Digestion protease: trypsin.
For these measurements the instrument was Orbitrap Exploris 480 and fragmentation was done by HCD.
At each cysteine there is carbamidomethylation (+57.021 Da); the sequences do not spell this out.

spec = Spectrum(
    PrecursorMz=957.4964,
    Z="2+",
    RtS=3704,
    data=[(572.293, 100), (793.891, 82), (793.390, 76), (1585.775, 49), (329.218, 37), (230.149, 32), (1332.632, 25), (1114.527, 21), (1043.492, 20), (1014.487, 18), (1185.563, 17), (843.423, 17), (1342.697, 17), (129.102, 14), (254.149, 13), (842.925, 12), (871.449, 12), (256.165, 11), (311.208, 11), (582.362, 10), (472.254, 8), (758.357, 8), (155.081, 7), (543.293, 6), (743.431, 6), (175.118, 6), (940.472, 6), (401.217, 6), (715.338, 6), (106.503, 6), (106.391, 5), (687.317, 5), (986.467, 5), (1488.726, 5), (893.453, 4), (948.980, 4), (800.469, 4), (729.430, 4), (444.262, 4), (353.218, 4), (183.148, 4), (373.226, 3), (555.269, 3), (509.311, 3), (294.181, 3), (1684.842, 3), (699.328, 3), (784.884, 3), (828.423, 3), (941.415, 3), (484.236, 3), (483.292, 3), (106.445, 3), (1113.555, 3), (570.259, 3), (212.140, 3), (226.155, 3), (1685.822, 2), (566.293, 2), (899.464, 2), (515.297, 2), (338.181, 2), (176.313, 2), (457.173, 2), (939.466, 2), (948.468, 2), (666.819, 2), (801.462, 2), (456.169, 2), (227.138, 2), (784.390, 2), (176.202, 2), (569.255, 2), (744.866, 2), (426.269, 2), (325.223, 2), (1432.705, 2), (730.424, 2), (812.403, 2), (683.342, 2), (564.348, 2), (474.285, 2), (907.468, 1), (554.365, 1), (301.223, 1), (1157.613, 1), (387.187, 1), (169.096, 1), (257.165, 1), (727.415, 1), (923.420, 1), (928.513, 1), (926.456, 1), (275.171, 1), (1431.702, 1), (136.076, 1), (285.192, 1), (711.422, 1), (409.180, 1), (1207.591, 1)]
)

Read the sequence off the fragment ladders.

At charge 2+, a precursor m/z of 957.4964 gives a neutral mass of 1912.978 Da.

y ladder (C-terminus first), start = water + proton (19.018):
y1 175.118: +156.100 = R
y2 338.181: +163.063 = Y
y4 572.293: +234.112 = perhaps A + Y, or F + S, or H + P (order unknown)
y5 687.317: +115.024 = D
y6 758.357: +71.040 = A
y7 871.449: +113.092 = L/I
y8 986.467: +115.018 = D
y9 1043.492: +57.025 = G
y10 1114.527: +71.035 = A
y11 1185.563: +71.036 = A
y12 1332.632: +147.069 = F
y13 1431.702: +99.070 = V
y14 1488.726: +57.024 = G
y15 1585.775: +97.049 = P
y16 1684.842: +99.067 = V
End of the y ladder to MH+: 229.14 = perhaps K + T (order unknown)

b-ion series, N-terminus onward, starting at 1.007 (a proton):
b2 230.149: +229.142 = perhaps K + T (order unknown)
b3 329.218: +99.069 = V
b4 426.269: +97.051 = P
b5 483.292: +57.023 = G
b6 582.362: +99.070 = V
b7 729.430: +147.068 = F
b8 800.469: +71.039 = A
b ion 1342.697: +542.228 = a gap that this step does not resolve

Putting the steps together: <229.142>VPGVFAAGDLAD<234.112>YR. This is not a full sequence. Mass does not tell L from I, so L stands for either.

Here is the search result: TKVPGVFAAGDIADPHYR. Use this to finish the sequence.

TK accounts for the 229.142 gap (calc. 229.143).
PH accounts for the 234.112 gap (calc. 234.112).
Calculated mass 1912.980 Da; observed 1912.978 Da.

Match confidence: 99%
Ions assigned:
y1+: 175.118
y2+: 338.181
y4+: 572.293
y5+: 687.317
y6+: 758.357
y7+: 871.449
y8+: 986.467
y9+: 1043.492
y10+: 1114.527
y11+: 1185.563
y12+: 1332.632
y12++: 666.819
y13+: 1431.702
y14+: 1488.726
y14++: 744.866
y15+: 1585.775
y15++: 793.390
y16+: 1684.842
y16++: 842.925
b2+: 230.149
b3+: 329.218
b4+: 426.269
b5+: 483.292
b6+: 582.362
b7+: 729.430
b8+: 800.469
b14+: 1342.697
y4-NH3+: 555.269
y15-H2O++: 784.390
y15-NH3++: 784.884
b2-H2O+: 212.140
b3-H2O+: 311.208
b6-H2O+: 564.348
b7-H2O+: 711.422
a3+: 301.223
a6+: 554.365
prec-NH3++: 948.980
int PG: 155.081
int VPG: 254.149
int KVP: 325.223
int VPGV: 353.218
int PGVF: 401.217
int PGVFA: 472.254
int PGVFAA: 543.293
imm. Y: 136.076
y15++ isotope: 793.891
y16++ isotope: 843.423
y13+ isotope: 1432.705